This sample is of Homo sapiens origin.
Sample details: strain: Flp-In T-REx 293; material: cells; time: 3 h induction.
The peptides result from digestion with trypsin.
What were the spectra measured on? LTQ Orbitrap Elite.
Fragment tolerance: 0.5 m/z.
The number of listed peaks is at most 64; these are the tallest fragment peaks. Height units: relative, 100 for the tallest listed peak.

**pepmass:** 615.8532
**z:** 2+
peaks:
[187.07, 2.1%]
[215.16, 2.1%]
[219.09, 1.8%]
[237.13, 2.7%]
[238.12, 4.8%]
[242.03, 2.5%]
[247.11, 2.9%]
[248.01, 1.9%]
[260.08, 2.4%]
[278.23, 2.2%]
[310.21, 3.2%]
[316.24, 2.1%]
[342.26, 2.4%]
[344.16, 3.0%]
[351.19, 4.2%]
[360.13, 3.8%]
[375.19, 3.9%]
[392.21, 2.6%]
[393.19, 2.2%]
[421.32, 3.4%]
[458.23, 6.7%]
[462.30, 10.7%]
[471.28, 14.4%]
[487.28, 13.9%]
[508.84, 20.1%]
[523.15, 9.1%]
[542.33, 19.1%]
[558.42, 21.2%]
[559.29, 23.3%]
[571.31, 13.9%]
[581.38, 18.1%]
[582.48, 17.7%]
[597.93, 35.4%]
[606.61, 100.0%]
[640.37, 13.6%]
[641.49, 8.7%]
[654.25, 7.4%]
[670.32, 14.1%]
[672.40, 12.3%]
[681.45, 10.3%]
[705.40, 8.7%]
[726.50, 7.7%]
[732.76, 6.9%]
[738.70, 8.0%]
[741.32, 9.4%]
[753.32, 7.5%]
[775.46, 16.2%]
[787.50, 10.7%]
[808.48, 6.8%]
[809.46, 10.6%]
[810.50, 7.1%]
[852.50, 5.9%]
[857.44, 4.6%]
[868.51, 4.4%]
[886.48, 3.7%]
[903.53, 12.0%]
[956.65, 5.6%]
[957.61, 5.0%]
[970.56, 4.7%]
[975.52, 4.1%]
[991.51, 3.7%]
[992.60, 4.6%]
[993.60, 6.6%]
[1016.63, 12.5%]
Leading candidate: ITLQDVVSHSK(+4.03), 99%
Mods: a SILAC label on K11; Elemental formula: C53H87[2H]4N15O18; Theoretical neutral mass: 1229.6918 Da; Error: +0.1 ppm; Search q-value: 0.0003; Species: Homo sapiens; Neutral mass: 1229.692 Da
Fragment assignments:
y2 238.12
y3 375.19
y4 462.30
y7 775.46
y8 903.53
y9 1016.63
y9++ 508.84
y10++ 559.29
b2 215.16
b5 571.31
b6 670.32
b9 993.60
y8-NH3 886.48
b3-H2O 310.21
b9-H2O 975.52
p-H2O++ 606.61